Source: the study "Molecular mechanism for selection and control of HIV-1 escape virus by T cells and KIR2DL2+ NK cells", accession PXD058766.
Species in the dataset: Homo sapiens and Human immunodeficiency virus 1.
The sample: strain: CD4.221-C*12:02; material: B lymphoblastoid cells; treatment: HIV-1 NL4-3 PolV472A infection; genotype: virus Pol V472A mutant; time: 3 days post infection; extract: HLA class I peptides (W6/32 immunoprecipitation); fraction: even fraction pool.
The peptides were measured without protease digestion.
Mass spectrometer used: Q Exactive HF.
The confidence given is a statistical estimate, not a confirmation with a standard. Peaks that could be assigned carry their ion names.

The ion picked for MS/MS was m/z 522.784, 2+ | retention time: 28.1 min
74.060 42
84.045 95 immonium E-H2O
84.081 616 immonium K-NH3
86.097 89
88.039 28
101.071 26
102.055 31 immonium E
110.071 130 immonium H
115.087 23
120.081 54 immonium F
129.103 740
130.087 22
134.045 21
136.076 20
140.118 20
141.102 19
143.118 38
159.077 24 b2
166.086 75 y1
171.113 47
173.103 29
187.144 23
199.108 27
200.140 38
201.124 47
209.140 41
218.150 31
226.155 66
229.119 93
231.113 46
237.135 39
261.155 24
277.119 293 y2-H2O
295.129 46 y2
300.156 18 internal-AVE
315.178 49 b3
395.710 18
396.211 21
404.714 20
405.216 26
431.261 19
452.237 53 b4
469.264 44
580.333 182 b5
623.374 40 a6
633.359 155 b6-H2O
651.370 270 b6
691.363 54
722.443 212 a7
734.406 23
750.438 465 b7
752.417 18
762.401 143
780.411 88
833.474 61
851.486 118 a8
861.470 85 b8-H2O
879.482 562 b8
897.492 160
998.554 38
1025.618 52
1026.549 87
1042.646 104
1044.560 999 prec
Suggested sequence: SARHKAVEF
ID confidence: near certain
Next best: none
Theoretical neutral mass: 1043.5512 Da; Share of listed intensity explained: 64%; Source protein: Adenomatous polyposis coli protein (APC, P25054); Location: 1346-1354; Organism: Homo sapiens; Residues whose order the peaks leave open: S1-A2